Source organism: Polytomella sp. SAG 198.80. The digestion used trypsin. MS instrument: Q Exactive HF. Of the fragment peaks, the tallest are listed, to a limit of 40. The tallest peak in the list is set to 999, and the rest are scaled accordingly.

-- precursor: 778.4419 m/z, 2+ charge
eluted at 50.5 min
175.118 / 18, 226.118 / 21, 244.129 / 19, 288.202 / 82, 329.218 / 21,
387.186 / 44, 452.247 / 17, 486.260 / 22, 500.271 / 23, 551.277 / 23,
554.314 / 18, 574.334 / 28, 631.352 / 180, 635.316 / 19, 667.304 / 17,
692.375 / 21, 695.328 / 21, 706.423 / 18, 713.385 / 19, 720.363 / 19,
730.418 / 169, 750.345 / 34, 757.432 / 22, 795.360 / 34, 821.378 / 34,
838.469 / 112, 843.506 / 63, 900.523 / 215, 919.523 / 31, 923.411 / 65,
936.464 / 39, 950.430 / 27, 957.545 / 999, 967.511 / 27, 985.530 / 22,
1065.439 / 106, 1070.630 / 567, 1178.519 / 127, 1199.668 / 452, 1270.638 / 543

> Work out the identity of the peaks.
mz,ion
175.118,y(1) +R
574.334,y(6)
631.352,y(7) +G
730.418,y(8) +V
843.506,y(9) +L
900.523,y(10) +G
957.545,y(11) +G
1070.630,y(12) +L
1199.668,y(13) +E
244.129,b(3) +VSG
486.260,b(5) +LE
713.385,b(8) +LGG
226.118,b(3)-H2O
387.186,internal SGLE

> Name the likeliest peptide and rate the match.
1. VSGLELGGLVGSLAAGR, confident
Another precursor seems to contribute: MFVLDEADEMLSR (2+, m/z 778.36): y(5) 635.316, y(6) 750.345, y(7) 821.378, y(8) 950.430